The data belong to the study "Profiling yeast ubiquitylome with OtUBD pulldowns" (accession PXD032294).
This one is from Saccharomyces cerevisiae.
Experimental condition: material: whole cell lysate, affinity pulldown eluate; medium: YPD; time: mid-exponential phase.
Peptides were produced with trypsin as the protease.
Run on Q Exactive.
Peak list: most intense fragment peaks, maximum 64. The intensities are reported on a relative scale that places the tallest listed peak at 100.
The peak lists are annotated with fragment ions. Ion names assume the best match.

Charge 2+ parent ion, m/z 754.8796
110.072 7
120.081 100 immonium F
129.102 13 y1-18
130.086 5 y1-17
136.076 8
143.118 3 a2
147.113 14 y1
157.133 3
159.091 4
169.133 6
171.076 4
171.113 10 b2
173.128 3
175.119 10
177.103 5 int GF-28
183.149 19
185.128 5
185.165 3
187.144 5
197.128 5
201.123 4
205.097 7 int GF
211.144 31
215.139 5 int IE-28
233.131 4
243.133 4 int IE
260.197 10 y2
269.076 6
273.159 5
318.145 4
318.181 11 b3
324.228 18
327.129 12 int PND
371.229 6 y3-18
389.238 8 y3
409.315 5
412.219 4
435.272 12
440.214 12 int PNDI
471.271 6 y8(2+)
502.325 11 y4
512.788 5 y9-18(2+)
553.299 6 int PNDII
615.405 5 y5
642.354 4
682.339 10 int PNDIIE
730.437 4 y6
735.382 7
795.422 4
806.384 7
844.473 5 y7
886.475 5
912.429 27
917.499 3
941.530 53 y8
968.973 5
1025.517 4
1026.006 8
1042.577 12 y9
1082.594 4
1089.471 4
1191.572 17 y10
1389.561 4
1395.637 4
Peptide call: LGFC[+45.9877]TPNDIIELK, probability 99%
Modifications: methylthio (MMTS) blocking on C4
Mass error: +2.1 ppm
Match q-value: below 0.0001
Source protein: ATP-dependent RNA helicase DOB1 (MTR4, P47047)
Protein's organism: Saccharomyces cerevisiae
Precursor neutral mass: 1507.745 Da
Order not fixed by the main ion series: L1-G2